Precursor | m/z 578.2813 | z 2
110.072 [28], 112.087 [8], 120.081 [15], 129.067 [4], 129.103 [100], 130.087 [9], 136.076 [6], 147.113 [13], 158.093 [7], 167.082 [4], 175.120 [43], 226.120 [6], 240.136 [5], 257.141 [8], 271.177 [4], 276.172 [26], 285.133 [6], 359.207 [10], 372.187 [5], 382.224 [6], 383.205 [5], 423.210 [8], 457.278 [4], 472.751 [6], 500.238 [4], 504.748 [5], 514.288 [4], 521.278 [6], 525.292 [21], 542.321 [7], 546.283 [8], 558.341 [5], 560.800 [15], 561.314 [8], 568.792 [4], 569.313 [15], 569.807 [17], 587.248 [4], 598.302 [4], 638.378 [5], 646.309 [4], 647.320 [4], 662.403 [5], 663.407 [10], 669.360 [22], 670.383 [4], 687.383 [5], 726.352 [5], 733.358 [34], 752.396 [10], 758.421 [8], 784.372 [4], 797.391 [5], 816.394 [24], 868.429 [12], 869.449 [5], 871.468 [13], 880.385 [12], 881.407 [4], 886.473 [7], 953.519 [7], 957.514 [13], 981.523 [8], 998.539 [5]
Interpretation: FKM[Oxidation]PDM[Oxidation]NIK (99%)
Mods: oxidation on M3 and oxidation on M6 | Precursor error: +1.4 ppm | Bonds covered: 5 of 8 | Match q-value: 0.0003 | Species: Homo sapiens | Order not fixed by the main ion series: P4-D5, M6-I8
Identified fragments:
110.072 [28] = unknown, 112.087 [8] = unknown, 120.081 [15] = F immonium, 129.067 [4] = unknown, 129.103 [100] = y1-H2O+, 130.087 [9] = y1-NH3+, 136.076 [6] = unknown, 147.113 [13] = y1+, 158.093 [7] = unknown, 167.082 [4] = unknown, 175.120 [43] = unknown, 226.120 [6] = unknown, 240.136 [5] = unknown, 257.141 [8] = unknown, 271.177 [4] = unknown, 276.172 [26] = b2+, 285.133 [6] = unknown, 359.207 [10] = b3-CH4SO+, 372.187 [5] = unknown, 382.224 [6] = unknown, 383.205 [5] = unknown, 423.210 [8] = b3+, 457.278 [4] = y4-CH4SO+, 472.751 [6] = y8-CH4SO++, 500.238 [4] = unknown, 504.748 [5] = y8++, 514.288 [4] = unknown, 521.278 [6] = y4+, 525.292 [21] = unknown, 542.321 [7] = unknown, 546.283 [8] = p-CH4SO++, 558.341 [5] = unknown, 560.800 [15] = unknown, 561.314 [8] = unknown, 568.792 [4] = unknown, 569.313 [15] = unknown, 569.807 [17] = unknown, 587.248 [4] = unknown, 598.302 [4] = unknown, 638.378 [5] = unknown, 646.309 [4] = unknown, 647.320 [4] = unknown, 662.403 [5] = unknown, 663.407 [10] = unknown, 669.360 [22] = y6-CH4SO+, 670.383 [4] = unknown, 687.383 [5] = unknown, 726.352 [5] = unknown, 733.358 [34] = y6+, 752.396 [10] = unknown, 758.421 [8] = unknown, 784.372 [4] = unknown, 797.391 [5] = unknown, 816.394 [24] = y7-CH4SO+, 868.429 [12] = unknown, 869.449 [5] = unknown, 871.468 [13] = unknown, 880.385 [12] = y7+, 881.407 [4] = unknown, 886.473 [7] = unknown, 953.519 [7] = unknown, 957.514 [13] = unknown, 981.523 [8] = unknown, 998.539 [5] = unknown

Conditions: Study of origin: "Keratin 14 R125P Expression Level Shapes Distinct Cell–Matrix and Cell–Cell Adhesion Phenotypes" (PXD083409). This one is from Homo sapiens. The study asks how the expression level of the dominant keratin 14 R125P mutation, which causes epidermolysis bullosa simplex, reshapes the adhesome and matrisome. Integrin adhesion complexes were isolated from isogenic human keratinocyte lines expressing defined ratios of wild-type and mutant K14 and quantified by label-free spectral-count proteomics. Conditions of this sample: material: integrin adhesion complexes from keratinocytes; time: 72 h culture; extract: DTBP-crosslinked integrin adhesion complex isolation, in-gel trypsin digestion. The protease here was trypsin. Analysis was carried out on Q Exactive HF.